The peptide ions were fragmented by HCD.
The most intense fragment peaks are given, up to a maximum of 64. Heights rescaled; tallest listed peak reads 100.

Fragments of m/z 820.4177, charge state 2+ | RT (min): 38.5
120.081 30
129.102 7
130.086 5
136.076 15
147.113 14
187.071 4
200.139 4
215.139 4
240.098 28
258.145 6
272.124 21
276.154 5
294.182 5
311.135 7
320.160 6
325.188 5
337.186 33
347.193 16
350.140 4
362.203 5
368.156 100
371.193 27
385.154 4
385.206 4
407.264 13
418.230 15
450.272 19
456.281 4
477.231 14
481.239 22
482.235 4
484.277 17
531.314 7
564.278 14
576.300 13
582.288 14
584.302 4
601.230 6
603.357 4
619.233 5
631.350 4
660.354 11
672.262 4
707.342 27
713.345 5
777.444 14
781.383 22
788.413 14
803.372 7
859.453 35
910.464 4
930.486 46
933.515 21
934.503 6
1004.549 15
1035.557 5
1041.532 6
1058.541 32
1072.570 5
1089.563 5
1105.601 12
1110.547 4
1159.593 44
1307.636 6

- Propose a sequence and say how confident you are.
  1. [-17.0265]-QQQLTQAAQELAAEK (99%)

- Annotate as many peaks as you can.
  147.113 is y1, 276.154 is y2, 347.193 is y3, 418.230 is y4, 531.314 is y5, 660.354 is y6, 788.413 is y7, 859.453 is y8, 930.486 is y9, 1058.541 is y10, 1159.593 is y11, 240.098 is b2, 368.156 is b3, 481.239 is b4, 582.288 is b5, 781.383 is b7, 129.102 is y1-18, 130.086 is y1-17, 258.145 is y2-18, 564.278 is b5-18, 215.139 is internal LT, 272.124 is internal AAE, 371.193 is internal QEL, 385.206 is internal ELAA
Probable co-eluting peptide: EGFSDTALIMVDNTK (2+, m/z 820.89): 187.071 is b2, 362.203 is y3, 477.231 is y4, 576.300 is y5, 707.342 is y6, 1004.549 is y9